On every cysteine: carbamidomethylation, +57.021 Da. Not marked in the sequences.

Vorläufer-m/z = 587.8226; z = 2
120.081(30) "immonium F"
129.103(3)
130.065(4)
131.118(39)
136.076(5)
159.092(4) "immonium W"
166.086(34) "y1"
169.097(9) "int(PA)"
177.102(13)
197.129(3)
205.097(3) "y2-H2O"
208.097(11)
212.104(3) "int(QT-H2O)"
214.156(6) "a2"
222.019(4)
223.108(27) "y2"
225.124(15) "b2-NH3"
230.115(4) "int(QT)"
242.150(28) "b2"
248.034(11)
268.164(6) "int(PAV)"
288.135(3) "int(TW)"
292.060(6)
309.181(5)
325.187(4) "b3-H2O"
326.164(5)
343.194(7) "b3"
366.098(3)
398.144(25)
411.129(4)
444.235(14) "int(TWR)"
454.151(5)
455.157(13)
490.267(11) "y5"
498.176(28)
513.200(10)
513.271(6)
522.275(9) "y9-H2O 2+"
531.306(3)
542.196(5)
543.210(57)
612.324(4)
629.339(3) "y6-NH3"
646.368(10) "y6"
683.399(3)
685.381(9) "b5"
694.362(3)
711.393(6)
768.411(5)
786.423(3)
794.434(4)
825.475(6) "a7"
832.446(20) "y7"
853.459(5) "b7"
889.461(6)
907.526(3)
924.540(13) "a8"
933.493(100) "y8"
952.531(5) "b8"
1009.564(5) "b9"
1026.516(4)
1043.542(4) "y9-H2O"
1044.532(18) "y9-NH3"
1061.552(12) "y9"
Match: IQTWRPAVGF, probability 99%
Mods: none
Chemical formula: C56H83N15O13
Intensity explained: 58%
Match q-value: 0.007
Protein: Pyruvate carboxylase (PTSG_12562, F2UEH3)
Residues: 347-356
Organism: Salpingoeca rosetta
Observed mass: 1173.631 Da

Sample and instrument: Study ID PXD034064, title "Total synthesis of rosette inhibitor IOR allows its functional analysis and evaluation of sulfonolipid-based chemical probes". The protease used was trypsin.